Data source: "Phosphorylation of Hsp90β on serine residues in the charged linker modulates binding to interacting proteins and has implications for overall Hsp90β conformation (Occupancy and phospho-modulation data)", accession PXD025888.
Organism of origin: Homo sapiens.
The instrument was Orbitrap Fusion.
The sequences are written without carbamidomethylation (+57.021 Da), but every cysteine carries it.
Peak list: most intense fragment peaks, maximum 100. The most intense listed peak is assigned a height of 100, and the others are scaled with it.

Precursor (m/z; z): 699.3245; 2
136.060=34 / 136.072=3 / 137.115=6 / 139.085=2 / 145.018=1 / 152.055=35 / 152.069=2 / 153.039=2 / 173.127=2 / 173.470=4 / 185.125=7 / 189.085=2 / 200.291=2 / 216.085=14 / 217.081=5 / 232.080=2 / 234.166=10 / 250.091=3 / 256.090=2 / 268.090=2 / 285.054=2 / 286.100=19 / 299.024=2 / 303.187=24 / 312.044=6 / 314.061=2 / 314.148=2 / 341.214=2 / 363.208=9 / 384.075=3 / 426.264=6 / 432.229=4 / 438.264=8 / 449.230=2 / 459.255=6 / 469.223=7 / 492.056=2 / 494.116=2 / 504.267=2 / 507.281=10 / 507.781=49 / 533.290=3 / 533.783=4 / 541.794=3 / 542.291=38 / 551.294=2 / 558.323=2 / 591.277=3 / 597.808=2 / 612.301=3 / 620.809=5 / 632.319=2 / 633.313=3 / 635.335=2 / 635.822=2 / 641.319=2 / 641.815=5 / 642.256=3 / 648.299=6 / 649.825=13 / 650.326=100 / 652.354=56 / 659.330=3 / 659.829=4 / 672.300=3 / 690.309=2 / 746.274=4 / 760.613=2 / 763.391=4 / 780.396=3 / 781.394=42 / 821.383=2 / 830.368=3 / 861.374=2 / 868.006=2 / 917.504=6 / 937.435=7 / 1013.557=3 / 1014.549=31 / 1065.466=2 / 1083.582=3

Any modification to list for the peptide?
Yes, modified as follows: phosphorylation on S3, a heavy SILAC label on K5 and a heavy SILAC label on R11.

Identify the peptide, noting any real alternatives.
SES(ph)PK(+8)EPEQLR(+10) [confident, 99%]

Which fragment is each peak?
precursor-H3PO4++ = 650.33, y5 = 652.35, y8++ = 507.78, y6 = 781.39, y9-H3PO4++ = 542.29, y8 = 1014.55, b3-H3PO4 = 286.10, int(PK(+8)) = 234.17, int(PK(+8)E) = 363.21, y1 = 185.13, y7 = 917.50, b6-H3PO4 = 648.30, y3 = 426.26, y7++ = 459.26, b2 = 217.08, b6 = 746.27, y6-H2O = 763.39, b3 = 384.08, y9++ = 591.28, y9-H3PO4 = 1083.58, precursor-H2O++ = 690.31, y5-NH3 = 635.34, a2 = 189.09

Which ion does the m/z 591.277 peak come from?
The signal at m/z 591.277 corresponds to y9++, namely the last 9 residues (SPKEPEQLR), charge 2+.